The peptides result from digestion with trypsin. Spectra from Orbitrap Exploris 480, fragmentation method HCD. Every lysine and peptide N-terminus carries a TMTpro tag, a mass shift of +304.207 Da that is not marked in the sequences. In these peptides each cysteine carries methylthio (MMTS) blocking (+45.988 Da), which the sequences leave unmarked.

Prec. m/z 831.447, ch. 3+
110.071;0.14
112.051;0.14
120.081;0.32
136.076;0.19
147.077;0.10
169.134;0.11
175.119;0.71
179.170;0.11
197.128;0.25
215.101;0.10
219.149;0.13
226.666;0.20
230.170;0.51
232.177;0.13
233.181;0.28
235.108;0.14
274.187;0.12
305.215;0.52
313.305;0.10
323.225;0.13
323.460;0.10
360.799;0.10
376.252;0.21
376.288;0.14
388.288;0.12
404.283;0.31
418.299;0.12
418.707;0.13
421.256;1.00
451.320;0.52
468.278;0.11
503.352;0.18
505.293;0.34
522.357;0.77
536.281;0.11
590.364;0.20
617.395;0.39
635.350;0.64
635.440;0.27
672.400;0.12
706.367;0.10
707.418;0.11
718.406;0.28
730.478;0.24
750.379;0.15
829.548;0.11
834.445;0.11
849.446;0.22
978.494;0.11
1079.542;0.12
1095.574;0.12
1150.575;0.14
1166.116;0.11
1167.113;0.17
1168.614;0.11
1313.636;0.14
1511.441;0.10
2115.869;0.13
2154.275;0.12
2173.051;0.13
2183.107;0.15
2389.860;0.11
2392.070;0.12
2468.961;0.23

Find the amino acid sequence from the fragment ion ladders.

Precursor record: m/z 831.447 | charge 3+ | neutral mass 2491.319 Da.

The y series is read from the C-terminus and starts from water plus a proton (19.018):
y1 175.119: +156.101 = R
y2 274.187: +99.068 = V
y3 421.256: +147.069 = F
y4 536.281: +115.025 = D
y5 635.350: +99.069 = V
y6 750.379: +115.029 = D
y7 849.446: +99.067 = V
y8 978.494: +129.048 = E
y9 1079.542: +101.048 = T
y10 1150.575: +71.033 = A
y11 1313.636: +163.061 = Y
Between the last y ion and the whole peptide (MH+): 1178.69 = a gap of unknown composition

We read the b series from the N-terminus, starting from a proton (1.007):
b1 376.252: +375.245 = A with the terminal +304.21
b2 505.293: +129.041 = E

Between the cleavages of b 505.293 and y 1313.636, by the precursor mass: 674.40 = a gap of unknown composition

Result: AE<gap 674.40>YATEVDVDFVR, incomplete where a mass is shown.

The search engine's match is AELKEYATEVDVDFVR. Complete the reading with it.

LK[TMTpro]E accounts for the 674.40 gap (calc. 674.429).
Calculated mass 2491.346 Da; observed 2491.319 Da.

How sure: 99%
Explained peaks: 421.256 = y3, 175.119 = y1, 635.350 = y5, 305.215 = cleaved tag, 505.293 = b2, 120.081 = imm. F, 849.446 = y7, 376.252 = b1, 590.364 = b5^2, 136.076 = imm. Y, 750.379 = y6, 1150.575 = y10, 1313.636 = y11, 274.187 = y2, 1079.542 = y9, 707.418 = b7^2, 536.281 = y4, 978.494 = y8